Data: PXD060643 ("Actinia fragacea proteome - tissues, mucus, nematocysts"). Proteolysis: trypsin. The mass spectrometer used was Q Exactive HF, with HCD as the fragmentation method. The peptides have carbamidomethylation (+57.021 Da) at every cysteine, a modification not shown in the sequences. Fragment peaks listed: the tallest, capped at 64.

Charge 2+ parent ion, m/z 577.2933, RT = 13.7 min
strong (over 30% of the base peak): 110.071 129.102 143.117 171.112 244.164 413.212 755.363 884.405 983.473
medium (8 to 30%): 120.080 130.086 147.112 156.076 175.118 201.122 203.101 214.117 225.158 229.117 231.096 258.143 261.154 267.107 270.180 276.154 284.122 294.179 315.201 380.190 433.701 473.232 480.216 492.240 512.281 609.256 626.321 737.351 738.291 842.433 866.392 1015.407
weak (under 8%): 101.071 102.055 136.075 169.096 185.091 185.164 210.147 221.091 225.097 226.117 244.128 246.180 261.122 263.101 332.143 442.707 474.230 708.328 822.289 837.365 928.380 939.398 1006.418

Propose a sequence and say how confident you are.
GLVEENVHEK
Reliability: very strong, 99%

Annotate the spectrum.
immonium E 102.055; immonium H 110.071; y(1)-H2O+ 129.102; y(1)-NH3+ 130.086; a(2)+ 143.117; y(1)+ 147.112; b(2)+ 171.112; internal VE-CO 201.122; internal NV 214.117; internal VE 229.117; y(2)-H2O+ 258.143; internal HE 267.107; b(3)+ 270.180; y(2)+ 276.154; y(3)+ 413.212; y(7)-H2O++ 433.701; y(7)++ 442.707; internal ENVH 480.216; y(8)++ 492.240; y(4)+ 512.281; y(5)+ 626.321; y(6)-H2O+ 737.351; y(6)+ 755.363; y(7)-H2O+ 866.392; y(7)+ 884.405; y(8)+ 983.473

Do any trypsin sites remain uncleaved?
None.